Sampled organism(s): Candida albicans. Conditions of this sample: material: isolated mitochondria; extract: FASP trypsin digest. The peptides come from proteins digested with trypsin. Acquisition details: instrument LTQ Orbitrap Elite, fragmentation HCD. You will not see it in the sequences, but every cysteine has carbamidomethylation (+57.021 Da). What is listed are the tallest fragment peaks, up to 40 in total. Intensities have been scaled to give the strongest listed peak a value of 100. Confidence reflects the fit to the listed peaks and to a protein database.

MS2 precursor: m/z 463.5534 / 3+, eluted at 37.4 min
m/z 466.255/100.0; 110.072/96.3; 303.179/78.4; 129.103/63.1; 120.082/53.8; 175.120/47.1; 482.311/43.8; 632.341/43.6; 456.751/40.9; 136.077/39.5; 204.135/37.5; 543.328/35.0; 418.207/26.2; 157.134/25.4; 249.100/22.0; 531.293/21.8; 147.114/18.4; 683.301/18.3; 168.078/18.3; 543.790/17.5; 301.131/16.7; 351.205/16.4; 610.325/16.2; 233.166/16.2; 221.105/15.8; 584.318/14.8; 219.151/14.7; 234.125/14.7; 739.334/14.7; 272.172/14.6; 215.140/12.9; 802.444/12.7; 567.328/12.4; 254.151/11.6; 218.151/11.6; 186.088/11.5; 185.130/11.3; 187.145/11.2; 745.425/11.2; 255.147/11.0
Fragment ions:
175.120  y1
272.172  y2
482.311  y4
249.100  b2
255.147  y2-NH3
221.105  a2
110.072  Imm-H
Hits: {"[-17.0265]-QHMCVMHPLPR": "90%"}
Molecular formula: C59H93N19O14S3 | Share of listed intensity explained: 22% | Bonds covered: 4 of 10 | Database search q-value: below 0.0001 | Organism: Candida albicans | Precursor neutral mass: 1387.638 Da | Residues whose order the peaks leave open: Q1-H2, M3-H7, P8-L9